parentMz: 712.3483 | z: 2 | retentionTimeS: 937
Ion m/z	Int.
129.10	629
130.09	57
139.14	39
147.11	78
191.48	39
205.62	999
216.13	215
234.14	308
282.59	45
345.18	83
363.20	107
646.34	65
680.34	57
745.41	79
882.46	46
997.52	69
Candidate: SKFDHVM(+15.99)TVESK 90%
Bond coverage: 4 of 11 | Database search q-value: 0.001 | Species: Pyrococcus furiosus | Order not fixed by the main ion series: S1-K2, D4-E10
Marked peaks: 147.11 [y1]; 234.14 [y2]; 216.13 [b2]; 363.20 [b3]; 129.10 [y1-H2O]; 130.09 [y1-NH3]; 345.18 [y3-H2O]; 646.34 [y6-CH4SO]; 745.41 [y7-CH4SO]

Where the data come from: Origin (species): Pyrococcus furiosus. Protease for the digest: trypsin. Spectra were acquired on Q Exactive HF.